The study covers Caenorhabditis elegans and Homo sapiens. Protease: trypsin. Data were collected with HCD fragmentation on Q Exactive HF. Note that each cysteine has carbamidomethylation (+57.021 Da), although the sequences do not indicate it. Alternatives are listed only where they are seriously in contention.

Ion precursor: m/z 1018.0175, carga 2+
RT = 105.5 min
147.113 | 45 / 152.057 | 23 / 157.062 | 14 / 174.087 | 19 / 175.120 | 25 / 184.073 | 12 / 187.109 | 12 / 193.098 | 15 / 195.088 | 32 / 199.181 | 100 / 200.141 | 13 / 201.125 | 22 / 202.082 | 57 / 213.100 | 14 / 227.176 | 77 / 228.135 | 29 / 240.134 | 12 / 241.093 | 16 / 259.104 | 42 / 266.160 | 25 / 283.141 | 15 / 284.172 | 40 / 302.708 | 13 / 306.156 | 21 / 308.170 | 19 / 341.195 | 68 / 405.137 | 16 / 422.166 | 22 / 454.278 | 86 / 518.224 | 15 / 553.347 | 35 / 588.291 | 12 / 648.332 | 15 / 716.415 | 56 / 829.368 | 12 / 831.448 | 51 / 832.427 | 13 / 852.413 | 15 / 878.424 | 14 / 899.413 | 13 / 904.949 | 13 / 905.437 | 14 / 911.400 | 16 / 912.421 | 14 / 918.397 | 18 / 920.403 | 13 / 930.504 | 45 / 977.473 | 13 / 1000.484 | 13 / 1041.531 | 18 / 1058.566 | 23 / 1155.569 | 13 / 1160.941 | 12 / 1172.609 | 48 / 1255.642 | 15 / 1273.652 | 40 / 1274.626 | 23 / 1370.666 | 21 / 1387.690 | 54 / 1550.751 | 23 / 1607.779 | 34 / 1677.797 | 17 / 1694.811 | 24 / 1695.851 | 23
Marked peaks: 147.113 y1, 284.172 y2, 341.195 y3, 454.278 y4, 553.347 y5, 716.415 y6, 831.448 y7, 930.504 y8, 1058.566 y9, 1172.609 y10, 1273.652 y11, 1387.690 y12, 1550.751 y13, 1607.779 y14, 227.176 b2, 648.332 b6, 977.473 b9, 266.160 y2-H2O, 1041.531 y9-NH3, 1155.569 y10-NH3, 1255.642 y11-H2O, 1370.666 y12-NH3, 1677.797 b15-NH3, 199.181 a2, 174.087 int(NS-CO), 184.073 int(NS-H2O), 195.088 int(GH), 200.141 int(LN-CO), 202.082 int(NS), 228.135 int(LN), 241.093 int(NSG-H2O), 259.104 int(NSG), 308.170 int(LGH), 422.166 int(NSGY)
Potential peptides:
1. LLNSGYNTNQVDYVLGHK 0.99
Mods: none
Chemical formula: C90H139N25O29
Theoretical neutral mass: 2034.0171 Da
Precursor mass error: +1.7 ppm
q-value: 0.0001
Protein: Zasp-like motif domain-containing protein (pqn-22, H2KZA3)
Residues: 613-630
Species: Caenorhabditis elegans
Observed mass: 2034.020 Da